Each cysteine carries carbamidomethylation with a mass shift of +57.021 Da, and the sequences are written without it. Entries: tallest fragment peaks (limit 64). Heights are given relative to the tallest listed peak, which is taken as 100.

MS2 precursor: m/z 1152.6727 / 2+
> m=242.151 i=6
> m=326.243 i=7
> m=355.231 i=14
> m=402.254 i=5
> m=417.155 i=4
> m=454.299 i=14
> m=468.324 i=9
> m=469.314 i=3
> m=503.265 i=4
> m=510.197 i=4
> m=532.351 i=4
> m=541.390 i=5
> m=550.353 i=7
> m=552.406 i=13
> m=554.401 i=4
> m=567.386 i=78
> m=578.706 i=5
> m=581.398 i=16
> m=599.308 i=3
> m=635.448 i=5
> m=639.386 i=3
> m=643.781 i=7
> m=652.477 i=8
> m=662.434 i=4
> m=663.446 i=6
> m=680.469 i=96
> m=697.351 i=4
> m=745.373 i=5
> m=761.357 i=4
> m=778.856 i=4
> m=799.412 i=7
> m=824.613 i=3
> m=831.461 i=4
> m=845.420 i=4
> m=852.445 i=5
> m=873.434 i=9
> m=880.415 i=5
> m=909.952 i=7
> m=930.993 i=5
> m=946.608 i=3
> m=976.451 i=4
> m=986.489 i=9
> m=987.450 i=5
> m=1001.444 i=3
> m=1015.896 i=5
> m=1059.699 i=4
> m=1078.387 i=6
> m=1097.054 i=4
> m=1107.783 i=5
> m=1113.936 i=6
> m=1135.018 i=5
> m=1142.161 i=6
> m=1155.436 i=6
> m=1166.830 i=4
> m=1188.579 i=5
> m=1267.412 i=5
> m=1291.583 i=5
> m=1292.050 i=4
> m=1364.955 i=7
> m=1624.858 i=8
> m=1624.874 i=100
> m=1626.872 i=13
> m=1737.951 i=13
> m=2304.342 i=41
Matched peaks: y4 (503.265), y9 (986.489), y15 (1624.874), y16 +L (1737.951), b2 +LQ (242.151), b3 +L (355.231), b4 +V (454.299), b5 +L (567.386), b6 +L (680.469), b5-17 (550.353), b6-17 (663.446), a6 (652.477), prec (2304.342), int LVL (326.243), int PPALFI (639.386)
Matches:
- LQLVLLPPALFIPAVESEAQR	high
Chemical formula: C108H178N26O29; Theoretical neutral mass: 2303.3253 Da; Precursor error: +2.4 ppm; Explained intensity: 60%; Bonds covered: 7 of 20; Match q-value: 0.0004; Protein: Dipeptidyl peptidase 9 (Dpp9, Q8BVG4); Protein positions: 375-395; Taxon: Mus musculus; Order not shown by the fragments: L1-Q2, P7-I12, P13-S17, E18-R21

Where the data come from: The analysed material came from Mus musculus. Protease for the digest: trypsin. Measured on timsTOF Pro. Peaks come from MaxQuant's processed lists, in which most multiply charged fragments are given as 1+.